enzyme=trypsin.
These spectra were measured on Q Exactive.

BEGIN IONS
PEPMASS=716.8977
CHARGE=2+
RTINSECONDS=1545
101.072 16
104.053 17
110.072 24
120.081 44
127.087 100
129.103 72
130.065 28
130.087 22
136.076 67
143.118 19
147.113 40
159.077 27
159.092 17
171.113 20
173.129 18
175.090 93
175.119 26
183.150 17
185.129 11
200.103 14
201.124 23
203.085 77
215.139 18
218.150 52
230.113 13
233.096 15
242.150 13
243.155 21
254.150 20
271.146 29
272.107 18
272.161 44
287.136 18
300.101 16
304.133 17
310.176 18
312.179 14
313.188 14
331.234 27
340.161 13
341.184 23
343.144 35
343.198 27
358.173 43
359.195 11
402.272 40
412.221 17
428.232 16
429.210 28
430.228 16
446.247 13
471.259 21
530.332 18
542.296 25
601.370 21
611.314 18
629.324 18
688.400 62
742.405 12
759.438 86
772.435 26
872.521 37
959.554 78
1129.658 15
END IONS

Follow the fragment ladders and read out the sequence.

The precursor is at m/z 716.8977, its charge is 2+, and its neutral mass is 1431.781 Da.

y ladder as read from the C-terminus, with water plus a proton (19.018) as the base:
y1 147.113: +128.095 = K
y2 218.150: +71.037 = A
y3 331.234: +113.084 = L/I
y4 402.272: +71.038 = A
y5 530.332: +128.060 = Q
y6 601.370: +71.038 = A
y7 688.400: +87.030 = S
y8 759.438: +71.038 = A
y9 872.521: +113.083 = L/I
y10 959.554: +87.033 = S
y12 1129.658: +170.104 = a gap that fits A + V, or G + L/I (order open)
The gap from the last y ion to the whole peptide (MH+) is 303.13, which corresponds to a gap that fits M(+15.99) + R (order open)

b series, read from the N-terminus, beginning at a proton (1.007):
b2 203.085: +202.078 = a gap that fits A + M, or D + S, or T + T (order open)
b3 304.133: +101.048 = T

Combined: [202.078 Da]T[170.104 Da]SLASAQALAK. These steps give only the mass of each gap. Each L may be isoleucine.

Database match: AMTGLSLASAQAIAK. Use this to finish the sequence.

202.078: AM, 202.078 by calculation
170.104: GL, 170.106 by calculation
Total: 1431.776 Da calculated, 1431.781 Da from the precursor.

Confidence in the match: 99%
Assignments: 101.072 [immonium Q], 104.053 [immonium M], 129.103 [y1-H2O], 130.087 [y1-NH3], 143.118 [internal-GL-CO], 147.113 [y1], 159.077 [internal-TG], 171.113 [internal-GL], 175.090 [a2], 185.129 [internal-LA], 200.103 [internal-AQ], 201.124 [y2-NH3], 203.085 [b2], 218.150 [y2], 230.113 [internal-ASA], 233.096 [internal-MT], 254.150 [internal-TGL-H2O], 272.161 [internal-TGL], 287.136 [internal-SAQ], 304.133 [b3], 313.188 [internal-QAI], 331.234 [y3], 343.144 [b4-H2O], 343.198 [internal-LASA], 358.173 [internal-ASAQ], 359.195 [internal-TGLS], 402.272 [y4], 530.332 [y5], 601.370 [y6], 688.400 [y7], 742.405 [y8-NH3], 759.438 [y8], 872.521 [y9], 959.554 [y10], 1129.658 [y12]